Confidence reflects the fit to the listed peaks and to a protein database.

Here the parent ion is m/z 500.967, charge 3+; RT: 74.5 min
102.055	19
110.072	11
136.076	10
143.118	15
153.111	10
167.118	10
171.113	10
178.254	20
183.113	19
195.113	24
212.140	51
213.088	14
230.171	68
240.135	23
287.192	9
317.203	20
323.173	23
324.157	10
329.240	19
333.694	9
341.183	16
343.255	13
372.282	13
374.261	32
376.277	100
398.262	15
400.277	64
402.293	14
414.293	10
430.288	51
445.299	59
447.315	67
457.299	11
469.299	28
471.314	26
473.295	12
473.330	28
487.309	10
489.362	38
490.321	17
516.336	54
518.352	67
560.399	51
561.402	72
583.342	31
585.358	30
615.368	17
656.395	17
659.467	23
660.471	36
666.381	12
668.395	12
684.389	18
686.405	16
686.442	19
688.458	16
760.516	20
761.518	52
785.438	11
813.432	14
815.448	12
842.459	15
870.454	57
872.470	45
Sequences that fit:
#1 [TMT6plex]-SLGQPDALNK[TMT6plex] [99%]
Modifications: a TMT 6/10/11-plex tag on the N-terminus and a TMT 6/10/11-plex tag on K10
Elemental formula: C60[13C]8H115N15[15N]2O20
Calculated monoisotopic mass: 1499.8713 Da
Intensity explained: 19%
Bond coverage: 6 of 9
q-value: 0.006
From protein: UDP-N-acetylglucosamine--N-acetylmuramyl-(pentapeptide) pyrophosphoryl-undecaprenol N-acetylglucosamine transferase (murG, B8FT56)
Order not fixed by the main ion series: P5-L8
Explained peaks:
102.055	19 = none
110.072	11 = none
136.076	10 = none
143.118	15 = none
153.111	10 = none
167.118	10 = none
171.113	10 = none
178.254	20 = none
183.113	19 = none
195.113	24 = none
212.140	51 = none
213.088	14 = none
230.171	68 = intact tag
240.135	23 = none
287.192	9 = none
317.203	20 = b1
323.173	23 = none
324.157	10 = none
329.240	19 = none
333.694	9 = none
341.183	16 = none
343.255	13 = none
372.282	13 = none
374.261	32 = none
376.277	100 = y1
398.262	15 = none
400.277	64 = none
402.293	14 = a2
414.293	10 = none
430.288	51 = b2
445.299	59 = none
447.315	67 = none
457.299	11 = none
469.299	28 = b3-H2O
471.314	26 = none
473.295	12 = y2-NH3
473.330	28 = none
487.309	10 = b3
489.362	38 = none
490.321	17 = y2
516.336	54 = none
518.352	67 = none
560.399	51 = none
561.402	72 = none
583.342	31 = none
585.358	30 = none
615.368	17 = b4
656.395	17 = none
659.467	23 = none
660.471	36 = none
666.381	12 = none
668.395	12 = none
684.389	18 = none
686.405	16 = none
686.442	19 = none
688.458	16 = none
760.516	20 = none
761.518	52 = none
785.438	11 = none
813.432	14 = none
815.448	12 = none
842.459	15 = none
870.454	57 = none
872.470	45 = none

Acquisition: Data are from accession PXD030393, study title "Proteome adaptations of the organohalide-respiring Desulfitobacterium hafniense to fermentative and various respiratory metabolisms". The specimen is from Desulfitobacterium hafniense DCB-2. The sample: strain: DCB-2; material: cells; extract: OFF-Gel peptide fraction; fraction: 04. Protease: trypsin. Run on Orbitrap Fusion Lumos, fragmented with HCD.